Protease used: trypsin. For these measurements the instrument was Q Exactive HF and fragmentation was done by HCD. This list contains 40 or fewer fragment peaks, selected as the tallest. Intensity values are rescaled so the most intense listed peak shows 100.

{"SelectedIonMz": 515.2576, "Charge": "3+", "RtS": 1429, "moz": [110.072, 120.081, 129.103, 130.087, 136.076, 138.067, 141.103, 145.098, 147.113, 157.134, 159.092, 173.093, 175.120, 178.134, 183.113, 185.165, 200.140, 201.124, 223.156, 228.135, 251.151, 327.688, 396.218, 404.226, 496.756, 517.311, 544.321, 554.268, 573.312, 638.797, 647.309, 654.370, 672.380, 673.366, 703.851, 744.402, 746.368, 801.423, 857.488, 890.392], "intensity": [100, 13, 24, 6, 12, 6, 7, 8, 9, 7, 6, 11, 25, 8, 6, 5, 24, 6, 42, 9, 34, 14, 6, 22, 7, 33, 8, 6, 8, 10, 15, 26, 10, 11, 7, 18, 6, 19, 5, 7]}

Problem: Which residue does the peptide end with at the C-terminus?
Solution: That is arginine (R).

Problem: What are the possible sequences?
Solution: {"HLWDSNHHLSAAR": "99%"}

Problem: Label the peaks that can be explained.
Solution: [(175.120, "y1"), (404.226, "y4"), (517.311, "y5"), (654.370, "y6"), (327.688, "y6^2"), (396.218, "y7^2"), (496.756, "y9^2"), (554.268, "y10^2"), (647.309, "y11^2"), (703.851, "y12^2"), (251.151, "b2"), (890.392, "b7"), (638.797, "y11-NH3^2"), (223.156, "a2"), (183.113, "int LS-H2O"), (201.124, "int LS"), (110.072, "Imm-H"), (159.092, "Imm-W")]

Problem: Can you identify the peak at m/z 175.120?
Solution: m/z 175.120 is y1: the last residue (R), charge 1+.

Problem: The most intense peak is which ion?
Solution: m/z 110.072 is due to Imm-H, that is, the immonium ion of histidine.

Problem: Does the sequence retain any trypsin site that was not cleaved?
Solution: No site was missed.